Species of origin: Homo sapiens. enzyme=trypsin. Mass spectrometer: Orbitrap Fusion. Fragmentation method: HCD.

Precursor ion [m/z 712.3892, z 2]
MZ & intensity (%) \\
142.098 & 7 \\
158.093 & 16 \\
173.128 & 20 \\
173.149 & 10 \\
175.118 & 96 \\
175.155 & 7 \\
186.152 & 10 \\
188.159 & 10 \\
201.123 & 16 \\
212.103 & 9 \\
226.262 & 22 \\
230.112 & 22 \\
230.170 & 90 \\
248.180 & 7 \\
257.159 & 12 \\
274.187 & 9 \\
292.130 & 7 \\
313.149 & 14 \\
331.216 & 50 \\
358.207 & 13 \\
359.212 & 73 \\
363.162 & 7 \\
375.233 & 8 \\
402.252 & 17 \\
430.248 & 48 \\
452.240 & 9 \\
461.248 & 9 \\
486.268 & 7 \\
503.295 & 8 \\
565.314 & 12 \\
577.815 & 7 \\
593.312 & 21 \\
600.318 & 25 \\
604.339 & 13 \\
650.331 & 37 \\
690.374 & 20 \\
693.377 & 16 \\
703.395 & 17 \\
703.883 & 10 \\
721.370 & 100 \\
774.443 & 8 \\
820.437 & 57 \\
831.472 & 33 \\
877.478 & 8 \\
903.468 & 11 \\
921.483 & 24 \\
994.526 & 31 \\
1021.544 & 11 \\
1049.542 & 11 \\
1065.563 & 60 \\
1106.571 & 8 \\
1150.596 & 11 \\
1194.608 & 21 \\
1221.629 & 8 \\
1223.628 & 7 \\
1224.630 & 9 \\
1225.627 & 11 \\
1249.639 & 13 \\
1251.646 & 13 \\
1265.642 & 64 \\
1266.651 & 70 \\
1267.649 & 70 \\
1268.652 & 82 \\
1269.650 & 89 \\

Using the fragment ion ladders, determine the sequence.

Precursor m/z 712.3892, charge 2+, neutral mass 1422.764 Da.

Start at 19.018 (water plus a proton) and follow the y series from the C-terminus:
y1 175.118: +156.100 = R
y2 274.187: +99.069 = V
y3 375.233: +101.046 = T
y4 503.295: +128.062 = Q
y5 604.339: +101.044 = T
y7 774.443: +170.104 = a mass that would fit A + V, or G + L/I
y8 831.472: +57.029 = G
y9 994.526: +163.054 = Y
y10 1065.563: +71.037 = A
Gap from the last y ion to MH+: 358.21 = E with the terminal +229.16

b ions in order from the N-terminus, measured from a proton (1.007):
b1 359.212: +358.205 = E with the terminal +229.16
b2 430.248: +71.036 = A
b3 593.312: +163.064 = Y
b4 650.331: +57.019 = G
b5 721.370: +71.039 = A
b6 820.437: +99.067 = V
b7 921.483: +101.046 = T
b8 1049.542: +128.059 = Q
b9 1150.596: +101.054 = T
From the final b ion to the full peptide (MH+, water subtracted): 255.16 = a mass that would fit R + V

matched_peptide = (+229.16)-EAYGAVTQTVR; calculated_mass = 1422.767 Da.

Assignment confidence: confident
Assigned peaks: 721.37 = b5, 175.12 = y1, 230.17 = whole tag, 359.21 = b1, 1065.56 = y10, 820.44 = b6, 331.22 = a1, 430.25 = b2, 650.33 = b4, 831.47 = y8, 994.53 = y9, 921.48 = b7, 230.11 = int(TQ), 593.31 = b3, 173.13 = int(VT-CO), 402.25 = a2, 201.12 = int(VT), 158.09 = y1-NH3, 693.38 = a5, 604.34 = y5, 358.21 = y3-NH3, 257.16 = y2-NH3, 565.31 = a3, 1150.60 = b9, 1021.54 = a8, 1049.54 = b8, 903.47 = b7-H2O, 274.19 = y2, 212.10 = int(TQ-H2O), 375.23 = y3, 503.30 = y4, 774.44 = y7, 292.13 = int(AYG), 486.27 = y4-NH3, 363.16 = int(AYGA)